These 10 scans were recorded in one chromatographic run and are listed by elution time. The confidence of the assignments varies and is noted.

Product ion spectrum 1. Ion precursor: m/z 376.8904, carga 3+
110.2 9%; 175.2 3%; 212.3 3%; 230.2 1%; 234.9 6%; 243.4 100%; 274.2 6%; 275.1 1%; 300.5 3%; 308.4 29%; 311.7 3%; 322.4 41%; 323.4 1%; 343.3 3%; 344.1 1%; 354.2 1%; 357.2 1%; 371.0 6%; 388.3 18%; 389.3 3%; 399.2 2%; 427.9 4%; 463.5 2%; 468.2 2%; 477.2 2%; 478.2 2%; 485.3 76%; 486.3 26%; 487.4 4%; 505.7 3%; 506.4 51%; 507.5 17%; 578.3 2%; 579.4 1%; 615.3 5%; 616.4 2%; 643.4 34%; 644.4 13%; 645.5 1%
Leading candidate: [TMT6plex]-IYHPNVR with an M+1 precursor
Estimated confidence: almost certain
Alternative assignments: none
Explained peaks: 110.2 imm. H, 175.2 y1, 243.4 y4++, 274.2 y2, 311.7 y5++, 322.4 b3++, 343.3 b1, 388.3 y3, 389.3 y3 isotope, 427.9 b5++, 485.3 y4, 486.3 y4 isotope, 506.4 b2, 507.5 b2 isotope, 615.3 a3, 643.4 b3, 644.4 b3 isotope

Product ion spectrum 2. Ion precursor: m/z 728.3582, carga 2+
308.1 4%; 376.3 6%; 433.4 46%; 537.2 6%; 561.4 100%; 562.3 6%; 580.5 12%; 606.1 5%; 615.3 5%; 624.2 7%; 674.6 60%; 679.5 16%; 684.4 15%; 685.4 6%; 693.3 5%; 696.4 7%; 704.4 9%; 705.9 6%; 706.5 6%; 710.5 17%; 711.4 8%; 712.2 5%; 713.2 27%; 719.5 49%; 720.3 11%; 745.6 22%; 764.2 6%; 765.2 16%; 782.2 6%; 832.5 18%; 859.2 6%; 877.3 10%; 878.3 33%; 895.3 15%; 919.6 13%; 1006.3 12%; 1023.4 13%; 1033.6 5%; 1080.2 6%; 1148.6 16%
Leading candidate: FC[Carbamidomethyl]DNSSAIQGK[TMT6plex]
Estimated confidence: almost certain
Alternative assignments: none
Explained peaks: 308.1 b2, 376.3 y1, 433.4 y2, 537.2 b4, 561.4 y3, 562.3 y3 isotope, 606.1 b5-H2O, 624.2 b5, 674.6 y4, 693.3 b6-H2O, 719.5 prec-H2O++, 745.6 y5, 764.2 b7-H2O, 765.2 b7-NH3, 782.2 b7, 832.5 y6, 877.3 b8-H2O, 878.3 b8-NH3, 895.3 b8, 919.6 y7, 1006.3 b9-NH3, 1023.4 b9, 1033.6 y8, 1148.6 y9

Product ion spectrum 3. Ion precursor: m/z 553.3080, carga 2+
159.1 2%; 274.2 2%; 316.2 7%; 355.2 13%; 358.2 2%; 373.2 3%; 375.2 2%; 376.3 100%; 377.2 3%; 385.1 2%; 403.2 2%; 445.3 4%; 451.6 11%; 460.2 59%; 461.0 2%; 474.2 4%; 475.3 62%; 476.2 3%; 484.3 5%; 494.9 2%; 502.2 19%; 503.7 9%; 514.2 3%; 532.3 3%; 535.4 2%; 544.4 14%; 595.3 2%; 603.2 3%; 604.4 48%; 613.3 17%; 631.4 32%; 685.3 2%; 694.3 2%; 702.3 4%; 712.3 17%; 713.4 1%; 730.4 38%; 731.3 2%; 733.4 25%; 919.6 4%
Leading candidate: VSWEEVK[TMT6plex]
Estimated confidence: almost certain
Alternative assignments: none
Explained peaks: 355.2 b3-H2O, 358.2 y1-H2O, 373.2 b3, 376.3 y1, 377.2 y1 isotope, 451.6 y5-H2O++, 460.2 y5++, 474.2 a4, 475.3 y2, 476.2 y2 isotope, 484.3 b4-H2O, 502.2 b4, 503.7 y6++, 544.4 prec-H2O++, 604.4 y3, 613.3 b5-H2O, 631.4 b5, 702.3 a6, 712.3 b6-H2O, 730.4 b6, 731.3 b6 isotope, 733.4 y4, 919.6 y5

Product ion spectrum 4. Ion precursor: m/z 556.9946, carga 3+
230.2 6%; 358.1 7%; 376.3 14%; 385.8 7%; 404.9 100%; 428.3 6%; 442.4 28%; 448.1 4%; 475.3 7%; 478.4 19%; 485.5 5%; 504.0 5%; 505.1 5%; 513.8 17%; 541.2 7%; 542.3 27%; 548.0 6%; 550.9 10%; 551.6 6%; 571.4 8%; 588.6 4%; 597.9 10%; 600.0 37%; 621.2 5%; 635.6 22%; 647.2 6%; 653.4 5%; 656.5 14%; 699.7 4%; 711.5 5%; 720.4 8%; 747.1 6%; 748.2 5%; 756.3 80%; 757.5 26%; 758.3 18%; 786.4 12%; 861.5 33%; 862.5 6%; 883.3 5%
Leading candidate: [TMT6plex]-QAGVFEPTIVK[TMT6plex] with a sodium ion in place of a proton (+21.982 Da); the site is not settled
Estimated confidence: about even
Alternative assignments: none
Explained peaks: 376.3 y1, 442.4 b6++, 475.3 y2, 541.2 b8++, 550.9 prec-H2O+++, 571.4 y3-NH3, 597.9 b9++, 656.5 y10++, 786.4 y5, 883.3 b6

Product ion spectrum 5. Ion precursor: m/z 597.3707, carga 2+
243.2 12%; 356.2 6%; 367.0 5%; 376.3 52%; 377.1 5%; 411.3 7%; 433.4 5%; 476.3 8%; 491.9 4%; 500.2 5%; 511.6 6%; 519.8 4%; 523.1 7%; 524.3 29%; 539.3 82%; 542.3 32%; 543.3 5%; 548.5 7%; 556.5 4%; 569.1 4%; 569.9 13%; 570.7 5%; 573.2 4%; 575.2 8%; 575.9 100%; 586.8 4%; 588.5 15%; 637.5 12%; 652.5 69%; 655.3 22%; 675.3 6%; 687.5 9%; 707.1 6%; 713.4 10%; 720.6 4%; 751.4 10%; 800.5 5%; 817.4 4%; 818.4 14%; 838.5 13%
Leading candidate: LELSVLYK[TMT6plex]
Estimated confidence: almost certain
Alternative assignments: none
Explained peaks: 243.2 b2, 356.2 b3, 376.3 y1, 476.3 y6++, 524.3 b5-H2O, 539.3 y2, 542.3 b5, 543.3 b5 isotope, 588.5 prec-H2O++, 637.5 b6-H2O, 652.5 y3, 655.3 b6, 751.4 y4, 800.5 b7-H2O, 818.4 b7, 838.5 y5

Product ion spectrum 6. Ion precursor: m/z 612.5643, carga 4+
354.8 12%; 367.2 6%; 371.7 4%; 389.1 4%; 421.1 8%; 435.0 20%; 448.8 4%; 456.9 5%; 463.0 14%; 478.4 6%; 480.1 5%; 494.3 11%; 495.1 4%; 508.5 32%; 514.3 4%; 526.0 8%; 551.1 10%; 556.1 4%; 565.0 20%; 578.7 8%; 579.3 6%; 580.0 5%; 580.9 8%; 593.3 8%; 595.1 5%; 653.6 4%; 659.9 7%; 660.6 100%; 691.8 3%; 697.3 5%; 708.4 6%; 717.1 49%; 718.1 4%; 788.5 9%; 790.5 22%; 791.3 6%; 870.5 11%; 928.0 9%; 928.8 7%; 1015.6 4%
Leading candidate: [TMT6plex]-HLLDC[Carbamidomethyl]FIYEDQIRPQDR
Estimated confidence: almost certain
Alternative assignments: none
Explained peaks: 354.8 b4++, 367.2 b1, 435.0 b5++, 456.9 y7++, 480.1 b2, 508.5 b6++, 514.3 y8++, 565.0 b7++, 578.7 y9++, 593.3 b3, 660.6 y10++, 708.4 b4, 717.1 y11++, 790.5 y12++, 870.5 y13++, 928.0 y14++

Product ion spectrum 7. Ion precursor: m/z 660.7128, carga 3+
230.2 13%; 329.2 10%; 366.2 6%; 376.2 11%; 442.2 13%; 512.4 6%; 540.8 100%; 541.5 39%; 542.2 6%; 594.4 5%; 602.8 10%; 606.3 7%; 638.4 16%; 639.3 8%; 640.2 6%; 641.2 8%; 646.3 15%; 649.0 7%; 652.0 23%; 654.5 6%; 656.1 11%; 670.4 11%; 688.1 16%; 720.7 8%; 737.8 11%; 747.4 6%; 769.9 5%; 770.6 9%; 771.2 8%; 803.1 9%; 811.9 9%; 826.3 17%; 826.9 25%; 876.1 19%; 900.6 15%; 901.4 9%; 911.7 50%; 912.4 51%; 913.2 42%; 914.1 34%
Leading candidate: no peptide assigned

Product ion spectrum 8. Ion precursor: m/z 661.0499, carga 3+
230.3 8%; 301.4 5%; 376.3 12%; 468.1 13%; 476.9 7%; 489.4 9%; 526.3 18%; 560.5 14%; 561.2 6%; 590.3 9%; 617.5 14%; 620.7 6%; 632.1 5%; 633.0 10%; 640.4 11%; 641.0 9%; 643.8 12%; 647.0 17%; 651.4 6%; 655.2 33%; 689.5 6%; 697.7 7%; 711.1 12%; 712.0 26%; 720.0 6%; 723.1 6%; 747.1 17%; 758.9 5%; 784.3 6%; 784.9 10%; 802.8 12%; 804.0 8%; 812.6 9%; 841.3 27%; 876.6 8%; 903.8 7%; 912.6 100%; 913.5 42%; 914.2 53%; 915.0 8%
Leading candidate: [TMT6plex]-AIQLSGTEQLEALK[TMT6plex] and a sodium ion in place of a proton (+21.982 Da), position not fixed by the fragments
Estimated confidence: highly likely
Alternative assignments: none
Explained peaks: 376.3 y1, 489.4 y2, 526.3 b8++, 560.5 y3, 590.3 b9++, 620.7 y9++, 647.0 b10++, 655.2 prec-H2O+++, 689.5 y4, 747.1 b12++, 784.9 y12++, 841.3 y13++

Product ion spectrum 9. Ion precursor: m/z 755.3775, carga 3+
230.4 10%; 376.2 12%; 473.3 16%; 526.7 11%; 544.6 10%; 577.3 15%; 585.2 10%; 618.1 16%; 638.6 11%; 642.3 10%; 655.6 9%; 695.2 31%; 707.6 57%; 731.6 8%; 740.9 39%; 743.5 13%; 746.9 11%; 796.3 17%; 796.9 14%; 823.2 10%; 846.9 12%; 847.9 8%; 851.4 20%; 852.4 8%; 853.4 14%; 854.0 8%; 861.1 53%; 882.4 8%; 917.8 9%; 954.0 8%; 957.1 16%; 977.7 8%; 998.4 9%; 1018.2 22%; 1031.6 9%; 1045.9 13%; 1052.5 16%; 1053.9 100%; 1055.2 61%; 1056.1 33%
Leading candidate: [TMT6plex]-AEEYEFLTPMEEAPK[TMT6plex] plus a sodium ion in place of a proton (+21.982 Da), site not determined
Estimated confidence: highly likely
Alternative assignments: none
Explained peaks: 376.2 y1, 473.3 y2, 526.7 y7++, 544.6 y3, 577.3 y8++, 655.6 b9++, 707.6 y10++, 796.3 b11++, 851.4 b5, 852.4 b5 isotope, 853.4 y12++, 861.1 b12++, 917.8 y13++, 998.4 b6, 1052.5 y7

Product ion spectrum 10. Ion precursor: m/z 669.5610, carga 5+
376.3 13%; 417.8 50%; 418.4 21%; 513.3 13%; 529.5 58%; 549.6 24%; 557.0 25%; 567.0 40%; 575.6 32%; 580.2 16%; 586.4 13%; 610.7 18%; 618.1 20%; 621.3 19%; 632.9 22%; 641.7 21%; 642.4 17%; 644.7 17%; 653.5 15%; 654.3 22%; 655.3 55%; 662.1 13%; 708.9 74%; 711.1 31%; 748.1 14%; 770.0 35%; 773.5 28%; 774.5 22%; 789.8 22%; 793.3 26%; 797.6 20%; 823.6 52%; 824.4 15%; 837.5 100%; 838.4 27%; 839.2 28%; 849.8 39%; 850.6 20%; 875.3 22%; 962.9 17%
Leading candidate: [TMT6plex]-VADALANAAGHLDDLPGALSALSDLHAHK[TMT6plex] + a sodium ion in place of a proton (+21.982 Da) (site open)
Estimated confidence: about even
Alternative assignments: none
Explained peaks: 376.3 y1, 417.8 y5++, 513.3 y2, 549.6 y14+++, 575.6 y8++, 586.4 b4, 610.7 b11++ or y9++, 654.3 y10++, 708.9 y18+++, 711.1 y11++, 773.5 y20+++, 793.3 b14++, 823.6 y14++, 849.8 b15++, 962.9 b18++

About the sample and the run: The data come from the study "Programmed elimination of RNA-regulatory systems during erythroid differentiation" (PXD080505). Species listed for the study: Homo sapiens and Mus musculus. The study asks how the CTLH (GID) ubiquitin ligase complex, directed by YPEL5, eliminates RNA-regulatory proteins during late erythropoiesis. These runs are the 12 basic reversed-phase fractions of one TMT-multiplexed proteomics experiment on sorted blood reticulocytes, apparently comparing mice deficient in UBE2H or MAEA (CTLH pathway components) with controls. Conditions of this sample: material: sorted blood reticulocytes; method: TMT multiplexed, SPS-MS3 with FAIMS; fraction: BPRP fraction 08. The enzyme used for digestion was trypsin. Fragmentation type: CID. Expect fragment mass errors of up to 0.5 m/z.